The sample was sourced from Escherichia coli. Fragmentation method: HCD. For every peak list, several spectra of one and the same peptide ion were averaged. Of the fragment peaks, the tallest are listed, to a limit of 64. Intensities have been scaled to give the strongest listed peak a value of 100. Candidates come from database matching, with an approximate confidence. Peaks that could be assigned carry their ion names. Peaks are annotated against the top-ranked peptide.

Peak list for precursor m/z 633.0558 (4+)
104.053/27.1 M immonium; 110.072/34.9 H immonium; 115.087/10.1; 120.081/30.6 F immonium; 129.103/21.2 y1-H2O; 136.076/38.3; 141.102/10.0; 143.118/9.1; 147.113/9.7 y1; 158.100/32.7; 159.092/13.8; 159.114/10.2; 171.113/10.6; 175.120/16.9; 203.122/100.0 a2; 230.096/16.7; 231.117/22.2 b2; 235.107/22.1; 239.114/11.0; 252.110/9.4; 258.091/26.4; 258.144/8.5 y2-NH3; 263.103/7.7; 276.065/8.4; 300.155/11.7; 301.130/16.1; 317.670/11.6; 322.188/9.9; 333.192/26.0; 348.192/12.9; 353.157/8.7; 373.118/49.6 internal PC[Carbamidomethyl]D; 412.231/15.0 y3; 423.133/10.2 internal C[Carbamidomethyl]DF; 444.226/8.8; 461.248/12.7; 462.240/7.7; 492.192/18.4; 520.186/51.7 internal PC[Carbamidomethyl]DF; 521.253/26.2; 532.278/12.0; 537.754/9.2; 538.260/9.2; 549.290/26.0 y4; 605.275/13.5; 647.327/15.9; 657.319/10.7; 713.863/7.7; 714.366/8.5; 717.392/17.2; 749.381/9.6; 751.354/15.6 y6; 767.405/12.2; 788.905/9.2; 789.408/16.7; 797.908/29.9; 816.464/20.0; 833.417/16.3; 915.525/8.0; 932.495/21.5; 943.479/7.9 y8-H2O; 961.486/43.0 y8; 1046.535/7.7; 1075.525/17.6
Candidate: MVPC[Carbamidomethyl]DFIAPAITHN[Deamidated]PLSDHHQK
Confidence in the match: high
Other candidates: none close
Matched intensity: 40%
From protein: Glucose-6-phosphate isomerase (pgi, P0A6T1)
Protein positions: 398-419
Order taken from the database: M1-V2, P3-N14, P15-L16, S17-D18, H20-Q21